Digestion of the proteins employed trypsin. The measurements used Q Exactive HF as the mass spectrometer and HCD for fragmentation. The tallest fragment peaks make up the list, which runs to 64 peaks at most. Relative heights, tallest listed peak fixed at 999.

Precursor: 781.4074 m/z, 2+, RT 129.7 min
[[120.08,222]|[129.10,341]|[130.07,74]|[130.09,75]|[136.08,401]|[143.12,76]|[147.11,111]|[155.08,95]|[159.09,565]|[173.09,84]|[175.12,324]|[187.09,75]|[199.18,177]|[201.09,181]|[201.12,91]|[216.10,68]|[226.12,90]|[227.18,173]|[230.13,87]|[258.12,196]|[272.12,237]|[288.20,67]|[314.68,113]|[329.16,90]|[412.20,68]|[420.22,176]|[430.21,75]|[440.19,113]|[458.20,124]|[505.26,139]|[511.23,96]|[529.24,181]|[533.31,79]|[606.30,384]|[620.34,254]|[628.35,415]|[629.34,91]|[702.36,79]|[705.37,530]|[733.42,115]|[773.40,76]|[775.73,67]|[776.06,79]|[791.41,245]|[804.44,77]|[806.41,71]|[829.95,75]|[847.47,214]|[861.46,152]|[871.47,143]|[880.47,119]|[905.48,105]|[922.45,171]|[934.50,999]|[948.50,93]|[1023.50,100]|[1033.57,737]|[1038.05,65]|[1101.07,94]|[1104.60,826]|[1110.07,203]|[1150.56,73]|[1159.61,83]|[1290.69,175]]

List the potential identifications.
EAAWAVSNLSISGTR
How sure: 99%

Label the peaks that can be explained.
{"159.09": "W immonium", "173.09": "a2", "175.12": "y1", "201.09": "b2", "201.12": "int. LS", "230.13": "int. AW-28", "258.12": "int. AW", "272.12": "b3", "329.16": "int. AAW", "420.22": "y4", "430.21": "a4", "440.19": "b4-18", "458.20": "b4", "511.23": "b5-18", "529.24": "b5", "533.31": "y5", "620.34": "y6", "733.42": "y7", "847.47": "y8", "934.50": "y9", "1033.57": "y10", "1104.60": "y11", "1290.69": "y12"}